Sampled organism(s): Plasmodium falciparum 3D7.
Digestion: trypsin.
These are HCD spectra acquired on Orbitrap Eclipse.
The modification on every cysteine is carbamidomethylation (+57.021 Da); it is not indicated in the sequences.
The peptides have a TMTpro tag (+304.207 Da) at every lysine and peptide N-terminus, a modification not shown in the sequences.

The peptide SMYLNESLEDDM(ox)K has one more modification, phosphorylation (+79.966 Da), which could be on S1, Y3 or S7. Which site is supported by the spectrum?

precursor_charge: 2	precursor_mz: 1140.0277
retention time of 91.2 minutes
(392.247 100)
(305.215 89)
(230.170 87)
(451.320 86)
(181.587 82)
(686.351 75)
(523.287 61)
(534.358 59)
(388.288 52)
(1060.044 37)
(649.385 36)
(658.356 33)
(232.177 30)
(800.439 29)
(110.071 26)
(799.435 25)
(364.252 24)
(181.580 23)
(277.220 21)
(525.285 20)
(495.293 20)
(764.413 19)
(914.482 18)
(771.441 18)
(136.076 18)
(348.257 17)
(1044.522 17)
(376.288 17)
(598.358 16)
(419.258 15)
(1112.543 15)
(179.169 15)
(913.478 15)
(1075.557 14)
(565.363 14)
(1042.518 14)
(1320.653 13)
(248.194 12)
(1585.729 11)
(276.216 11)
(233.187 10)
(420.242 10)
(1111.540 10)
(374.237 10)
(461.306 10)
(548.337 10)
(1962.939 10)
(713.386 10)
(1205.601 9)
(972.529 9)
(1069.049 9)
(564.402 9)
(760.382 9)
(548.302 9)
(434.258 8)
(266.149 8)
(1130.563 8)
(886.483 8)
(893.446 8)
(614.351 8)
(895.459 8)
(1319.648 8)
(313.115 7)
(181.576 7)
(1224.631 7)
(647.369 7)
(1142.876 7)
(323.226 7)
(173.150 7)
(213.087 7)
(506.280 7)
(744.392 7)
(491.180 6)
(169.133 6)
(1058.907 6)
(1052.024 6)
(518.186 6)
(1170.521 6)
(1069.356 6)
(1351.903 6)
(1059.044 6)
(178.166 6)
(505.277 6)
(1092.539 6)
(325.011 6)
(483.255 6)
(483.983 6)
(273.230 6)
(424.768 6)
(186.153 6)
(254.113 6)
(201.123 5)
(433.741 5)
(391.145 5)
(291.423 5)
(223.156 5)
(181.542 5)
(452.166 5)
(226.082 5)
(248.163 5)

A fit to b3 at 686.351, b4 at 799.435 and b5 at 913.478 is obtained with S7 and not with Y3. The observation of b1 at 392.247, b2 at 523.287 and b3 at 686.351 is consistent with S7 and inconsistent with S1. The answer is S7, corresponding to SMYLNES(ph)LEDDM(ox)K.

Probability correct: 99%
Assigned peaks: 451.320 [y1], 598.358 [y2], 713.386 [y3], 392.247 [b1], 523.287 [b2], 686.351 [b3], 799.435 [b4], 913.478 [b5], 1042.518 [b6], 534.358 [y2-CH4SO], 649.385 [y3-CH4SO], 764.413 [y4-CH4SO], 505.277 [b2-H2O], 895.459 [b5-H2O], 1111.540 [b7-H3PO4], 1224.631 [b8-H3PO4], 364.252 [a1], 495.293 [a2], 658.356 [a3], 771.441 [a4], 136.076 [immonium Y], 305.215 [tag ion]